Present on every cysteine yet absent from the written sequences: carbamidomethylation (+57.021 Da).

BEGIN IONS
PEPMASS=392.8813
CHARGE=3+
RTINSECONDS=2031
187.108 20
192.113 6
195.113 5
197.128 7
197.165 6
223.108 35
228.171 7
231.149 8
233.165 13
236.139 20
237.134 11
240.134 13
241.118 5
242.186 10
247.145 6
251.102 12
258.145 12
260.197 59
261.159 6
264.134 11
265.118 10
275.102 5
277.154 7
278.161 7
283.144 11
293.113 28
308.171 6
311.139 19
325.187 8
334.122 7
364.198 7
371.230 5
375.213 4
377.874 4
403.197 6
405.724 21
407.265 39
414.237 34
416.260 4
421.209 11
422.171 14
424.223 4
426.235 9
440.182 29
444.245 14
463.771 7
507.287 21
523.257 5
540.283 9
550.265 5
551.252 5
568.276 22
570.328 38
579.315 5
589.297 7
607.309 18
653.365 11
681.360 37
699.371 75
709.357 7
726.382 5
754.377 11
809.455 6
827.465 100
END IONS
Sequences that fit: {"YSVKEYFLK": 0.99}
Modifications: none | Molecular formula: C58H85N11O15 | Explained intensity: 79% | From protein: Vesicular-fusion protein sec17-like protein (CTHT_0008760, G0S051) | Position in protein: 195-203 | Neutral mass: 1175.622 Da
Peak assignments: {"internal-SV": 187.108, "a2": 223.108, "internal-VK": 228.171, "internal-FL-CO": 233.165, "internal-KE-H2O": 240.134, "y2-H2O": 242.186, "b2": 251.102, "internal-KE": 258.145, "y2": 260.197, "internal-FL": 261.159, "internal-EY-CO": 265.118, "internal-EY-H2O": 275.102, "y4-NH3^2": 277.154, "internal-YF-CO": 283.144, "internal-EY": 293.113, "internal-YF": 311.139, "internal-KEY-H2O": 403.197, "y6-NH3^2": 405.724, "y3": 407.265, "y6^2": 414.237, "internal-KEY": 421.209, "internal-EYF-H2O": 422.171, "internal-YFL": 424.223, "internal-EYF": 440.182, "internal-SVKE": 444.245, "y7^2": 463.771, "y8^2": 507.287, "internal-KEYF": 568.276, "y4": 570.328, "a5": 579.315, "b5-H2O": 589.297, "b5": 607.309, "y5-H2O": 681.360, "y5": 699.371, "y6-H2O": 809.455, "y6": 827.465}

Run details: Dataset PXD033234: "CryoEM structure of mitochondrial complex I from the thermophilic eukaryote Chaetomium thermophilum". Sample organism: Thermochaetoides thermophila. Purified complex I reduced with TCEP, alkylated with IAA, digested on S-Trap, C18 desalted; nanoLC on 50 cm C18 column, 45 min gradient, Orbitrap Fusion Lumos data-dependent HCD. Sample conditions: material: purified mitochondrial complex I. Digestion of the proteins employed trypsin. Fragmentation: HCD; instrument: Orbitrap Fusion Lumos.